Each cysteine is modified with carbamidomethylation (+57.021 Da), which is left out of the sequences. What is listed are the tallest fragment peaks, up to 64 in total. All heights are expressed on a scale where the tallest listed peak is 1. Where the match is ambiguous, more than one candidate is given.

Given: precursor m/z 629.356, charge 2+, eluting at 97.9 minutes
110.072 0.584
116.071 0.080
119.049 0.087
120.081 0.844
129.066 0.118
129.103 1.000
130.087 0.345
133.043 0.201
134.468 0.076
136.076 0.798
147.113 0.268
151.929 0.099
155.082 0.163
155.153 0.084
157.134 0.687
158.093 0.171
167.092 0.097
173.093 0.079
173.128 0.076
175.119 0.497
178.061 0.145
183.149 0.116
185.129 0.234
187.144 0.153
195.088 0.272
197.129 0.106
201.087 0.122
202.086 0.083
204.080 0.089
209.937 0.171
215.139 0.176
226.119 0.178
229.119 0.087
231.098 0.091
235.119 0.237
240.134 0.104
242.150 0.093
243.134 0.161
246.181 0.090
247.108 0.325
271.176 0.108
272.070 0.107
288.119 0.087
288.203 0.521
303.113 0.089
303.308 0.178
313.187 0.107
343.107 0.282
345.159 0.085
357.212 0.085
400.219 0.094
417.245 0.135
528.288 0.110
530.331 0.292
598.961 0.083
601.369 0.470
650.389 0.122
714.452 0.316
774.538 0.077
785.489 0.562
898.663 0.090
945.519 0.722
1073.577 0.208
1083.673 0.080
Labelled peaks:
mz,ion
175.119,y1
288.203,y2
417.245,y3
530.331,y4
601.369,y5
714.452,y6
785.489,y7
945.519,y8
1073.577,y9
185.129,b2
313.187,b3
158.093,y1-NH3
271.176,y2-NH3
400.219,y3-NH3
528.288,y9-H2O²⁺
157.134,a2
345.159,internal CAL
133.043,immonium C(cam)
First choice: ALQCALALEIR
How sure: near certain, 99%
Runners-up: n/a
Modified residues: only the fixed ones
Elemental formula: C54H96N16O16S
Calculated mass: 1256.6911 Da
Share of listed intensity explained: 38%
Bonds covered: 9 of 10
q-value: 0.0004
Protein match: Spermatogenesis-associated protein 6 (Spata6, Q3U6K5)
Location: 6-16
Protein's organism: Mus musculus
Neutral mass: 1256.697 Da
Order taken from the database: A1-L2

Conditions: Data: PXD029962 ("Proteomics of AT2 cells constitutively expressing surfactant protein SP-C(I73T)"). The sample was obtained from Mus musculus. The sample: strain: C57BL/6J; material: isolated lung alveolar type 2 cells; genotype: wild type (WT/CreERT). Cleavage enzyme: trypsin. Instrument = Q Exactive HF; fragmentation = HCD.